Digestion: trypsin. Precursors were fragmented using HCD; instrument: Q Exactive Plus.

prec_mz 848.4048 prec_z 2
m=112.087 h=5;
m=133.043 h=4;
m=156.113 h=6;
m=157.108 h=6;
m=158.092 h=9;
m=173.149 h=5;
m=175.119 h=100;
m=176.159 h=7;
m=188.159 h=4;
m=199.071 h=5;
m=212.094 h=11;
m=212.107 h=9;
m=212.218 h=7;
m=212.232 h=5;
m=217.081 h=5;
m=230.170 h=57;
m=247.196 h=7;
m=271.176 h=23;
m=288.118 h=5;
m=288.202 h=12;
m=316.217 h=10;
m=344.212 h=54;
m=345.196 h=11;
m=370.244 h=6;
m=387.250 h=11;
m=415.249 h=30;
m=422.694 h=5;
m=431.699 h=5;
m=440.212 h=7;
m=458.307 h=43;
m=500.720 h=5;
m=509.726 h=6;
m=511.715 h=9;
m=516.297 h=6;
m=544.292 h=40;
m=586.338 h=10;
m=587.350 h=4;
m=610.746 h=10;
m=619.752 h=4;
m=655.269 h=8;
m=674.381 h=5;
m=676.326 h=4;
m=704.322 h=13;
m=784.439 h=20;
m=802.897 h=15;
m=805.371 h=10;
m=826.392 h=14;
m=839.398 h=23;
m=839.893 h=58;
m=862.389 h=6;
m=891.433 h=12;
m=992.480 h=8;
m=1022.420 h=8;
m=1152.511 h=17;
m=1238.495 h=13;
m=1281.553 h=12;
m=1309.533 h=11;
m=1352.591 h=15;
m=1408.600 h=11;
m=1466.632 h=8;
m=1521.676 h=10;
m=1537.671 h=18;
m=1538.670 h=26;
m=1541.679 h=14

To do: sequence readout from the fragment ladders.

The precursor, m/z 848.4048 with charge state 2+, has neutral mass 1694.795 Da.

Reading from the C-terminal end, the y series starts at water plus a proton (19.018):
y1 175.119: +156.101 = R
y2 288.202: +113.083 = L/I
y4 458.307: +170.105 = maybe A + V, or G + L/I; order not shown
y5 587.350: +129.043 = E
y6 674.381: +87.031 = S
y8 891.433: +217.052 = maybe C(+57.02) + G; order not shown
y9 992.480: +101.047 = T
y10 1152.511: +160.031 = C(+57.02)
y11 1281.553: +129.042 = E
y12 1352.591: +71.038 = A
From: last y ion; to: whole peptide (MH+); difference: 343.21 = N with the terminal +229.16

Starting from a proton (1.007), the b series reads from the N-terminus:
b1 344.212: +343.205 = N with the terminal +229.16
b2 415.249: +71.037 = A
b3 544.292: +129.043 = E
b4 704.322: +160.030 = C(+57.02)
b5 805.371: +101.049 = T
b6 862.389: +57.018 = G
b7 1022.420: +160.031 = C(+57.02)
b9 1238.495: +216.075 = maybe D + T, or E + S; order not shown
b10 1309.533: +71.038 = A
b11 1408.600: +99.067 = V
b12 1521.676: +113.076 = L/I
From the final b ion to the full peptide (MH+, water subtracted): 156.12 = R

Match: [TMT6plex]-NAEC[Carbamidomethyl]TGC[Carbamidomethyl]SEAVLR, calculated mass 1694.792 Da. The mass differences alone cannot distinguish L from I.

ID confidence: high
Matched peaks: 112.09 [immonium R-NH3], 133.04 [immonium C(cam)], 157.11 [y1-H2O], 158.09 [y1-NH3], 175.12 [y1], 199.07 [int SE-H2O], 217.08 [int SE], 230.17 [cleaved tag], 271.18 [y2-NH3], 288.12 [int SEA], 288.20 [y2], 316.22 [a1], 344.21 [b1], 370.24 [y3-NH3], 387.25 [a2], 415.25 [b2], 458.31 [y4], 516.30 [a3], 544.29 [b3], 587.35 [y5], 674.38 [y6], 676.33 [a4], 704.32 [b4], 805.37 [b5], 839.40 [precursor-H2O 2+], 839.89 [precursor-NH3 2+], 862.39 [b6], 891.43 [y8], 992.48 [y9], 1022.42 [b7], 1152.51 [y10], 1238.50 [b9], 1281.55 [y11], 1309.53 [b10], 1352.59 [y12], 1408.60 [b11], 1521.68 [b12]